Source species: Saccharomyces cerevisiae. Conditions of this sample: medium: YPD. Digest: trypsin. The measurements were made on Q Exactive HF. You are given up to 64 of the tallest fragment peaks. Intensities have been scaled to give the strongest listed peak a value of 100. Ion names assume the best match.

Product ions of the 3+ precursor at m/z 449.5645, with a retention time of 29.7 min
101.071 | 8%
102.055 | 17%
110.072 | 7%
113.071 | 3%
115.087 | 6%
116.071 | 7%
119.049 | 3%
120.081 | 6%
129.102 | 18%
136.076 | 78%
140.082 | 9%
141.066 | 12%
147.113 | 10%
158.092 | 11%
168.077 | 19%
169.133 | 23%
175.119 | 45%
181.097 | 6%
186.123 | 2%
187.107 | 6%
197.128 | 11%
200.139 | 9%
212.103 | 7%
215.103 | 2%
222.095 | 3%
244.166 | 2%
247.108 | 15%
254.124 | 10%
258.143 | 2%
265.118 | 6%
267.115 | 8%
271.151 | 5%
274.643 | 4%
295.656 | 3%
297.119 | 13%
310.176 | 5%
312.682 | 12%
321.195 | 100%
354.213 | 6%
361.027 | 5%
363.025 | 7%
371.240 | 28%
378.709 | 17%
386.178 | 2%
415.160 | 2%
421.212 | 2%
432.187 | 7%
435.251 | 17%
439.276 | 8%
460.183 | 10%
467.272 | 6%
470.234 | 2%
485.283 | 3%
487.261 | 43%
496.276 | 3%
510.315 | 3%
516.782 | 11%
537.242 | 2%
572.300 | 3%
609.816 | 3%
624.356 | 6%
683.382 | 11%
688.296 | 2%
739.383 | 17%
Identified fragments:
y1 +R: 175.119
y3 +PV: 371.240
y3++: 186.123
y5++ +NR: 321.195
y6++ +D: 378.709
y7++ +I: 435.251
y8++ +Y: 516.782
y10++ +GE: 609.816
y3-NH3: 354.213
y4-NH3: 510.315
y5-NH3: 624.356
y5-NH3++: 312.682
y6-NH3: 739.383
y9-H2O++: 572.300
b2-H2O: 168.077
b3-H2O: 297.119
b4-H2O: 460.183
b6-H2O: 688.296
a1: 101.071
a2: 158.092
internal PV-CO: 169.133
internal PV: 197.128
internal NR: 271.151
internal DNR: 386.178
internal NRPV: 467.272
imm E: 102.055
imm Y: 136.076
Call: QGEYIDNRPVR
P(correct): 0.99
Modifications: none
Formula: C57H91N19O19
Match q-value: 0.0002
Protein: Nuclear localization sequence-binding protein (NSR1, P27476)
Protein's organism: Saccharomyces cerevisiae
Measured neutral mass: 1345.672 Da